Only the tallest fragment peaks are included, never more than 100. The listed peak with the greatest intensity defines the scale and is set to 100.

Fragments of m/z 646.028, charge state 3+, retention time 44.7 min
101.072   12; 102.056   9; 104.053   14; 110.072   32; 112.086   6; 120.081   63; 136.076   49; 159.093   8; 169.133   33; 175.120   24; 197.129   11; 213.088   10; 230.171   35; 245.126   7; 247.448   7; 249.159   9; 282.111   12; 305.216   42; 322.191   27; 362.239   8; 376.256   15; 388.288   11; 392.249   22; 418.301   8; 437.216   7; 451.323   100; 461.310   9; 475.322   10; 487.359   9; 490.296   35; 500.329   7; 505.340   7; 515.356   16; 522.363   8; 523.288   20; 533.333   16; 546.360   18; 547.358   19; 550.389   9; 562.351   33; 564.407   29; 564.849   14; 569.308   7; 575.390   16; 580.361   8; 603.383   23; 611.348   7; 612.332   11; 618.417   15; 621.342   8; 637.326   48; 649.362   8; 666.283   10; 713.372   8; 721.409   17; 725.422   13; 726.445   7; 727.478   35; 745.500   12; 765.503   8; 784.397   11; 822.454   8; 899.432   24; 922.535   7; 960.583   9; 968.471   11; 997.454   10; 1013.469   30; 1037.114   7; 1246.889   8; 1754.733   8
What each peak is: imm M = 104.05; imm F = 120.08; imm Y = 136.08; tag ion = 305.22; b1 = 392.25; y1 = 451.32; b2 = 523.29; y2 = 564.41; b3 = 637.33; y3 = 727.48; b4 = 784.40; b5 = 899.43; b6 = 1013.47
Suggested sequence: [+304.2071]-SMNFDNPVYLK[+304.2071], probability 0.90
Modified residues: a TMTpro tag on the N-terminus and a TMTpro tag on K11
Calculated mass: 1935.0421 Da
Share of listed intensity explained: 39%
Bond coverage: 9 of 10
From protein: Very low-density lipoprotein receptor (Vldlr, P98156)
Taxon: Mus musculus
Neutral mass: 1935.062 Da
Residues whose order the peaks leave open: P7-V8

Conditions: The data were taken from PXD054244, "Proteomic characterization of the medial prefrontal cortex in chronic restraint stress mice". The sample comes from Mus musculus. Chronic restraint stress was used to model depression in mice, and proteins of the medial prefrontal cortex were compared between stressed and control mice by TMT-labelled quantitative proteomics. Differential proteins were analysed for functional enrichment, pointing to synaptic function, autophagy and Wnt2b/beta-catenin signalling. The sample: material: medial prefrontal cortex. Protein digestion was performed with trypsin. Instrument = Orbitrap Fusion Lumos.